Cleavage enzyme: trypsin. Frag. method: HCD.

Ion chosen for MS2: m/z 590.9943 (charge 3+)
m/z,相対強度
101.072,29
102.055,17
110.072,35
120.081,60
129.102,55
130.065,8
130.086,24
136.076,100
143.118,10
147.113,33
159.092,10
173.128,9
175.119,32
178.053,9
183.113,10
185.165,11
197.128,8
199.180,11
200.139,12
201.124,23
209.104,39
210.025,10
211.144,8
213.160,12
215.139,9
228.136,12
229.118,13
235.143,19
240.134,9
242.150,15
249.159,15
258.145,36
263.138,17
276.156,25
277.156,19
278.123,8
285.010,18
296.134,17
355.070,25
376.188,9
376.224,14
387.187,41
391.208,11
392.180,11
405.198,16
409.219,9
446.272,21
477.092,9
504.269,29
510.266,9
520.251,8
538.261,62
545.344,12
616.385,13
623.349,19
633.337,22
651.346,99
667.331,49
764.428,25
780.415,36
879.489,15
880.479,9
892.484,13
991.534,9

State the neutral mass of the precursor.
Neutral mass = 3 × (m/z − 1.00728) = 1769.961 Da.

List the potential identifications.
AHSLEIIQVIYVEEK
Confidence: very high, 99%

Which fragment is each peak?
101.072 is Imm-Q | 102.055 is Imm-E | 110.072 is Imm-H | 129.102 is y1-18 | 130.086 is y1-17 | 136.076 is Imm-Y | 147.113 is y1 | 173.128 is internal-SL-28 | 183.113 is internal-SL-18 | 185.165 is internal-VI-28 | 200.139 is internal-QV-28 | 201.124 is internal-SL | 209.104 is b2 | 213.160 is internal-VI | 228.136 is internal-QV | 229.118 is internal-VE | 235.143 is internal-YV-28 | 242.150 is internal-IQ | 249.159 is internal-IY-28 | 258.145 is y2-18 | 263.138 is internal-YV | 276.156 is y2 | 277.156 is internal-IY | 278.123 is b3-18 | 296.134 is b3 | 376.224 is internal-VIY | 387.187 is y3-18 | 391.208 is b4-18 | 392.180 is internal-YVE | 405.198 is y3 | 409.219 is b4 | 504.269 is y4 | 510.266 is a5 | 520.251 is b5-18 | 538.261 is b5 | 623.349 is a6 | 633.337 is b6-18 | 651.346 is b6 | 667.331 is y5 | 764.428 is b7 | 780.415 is y6 | 879.489 is y7 | 892.484 is b8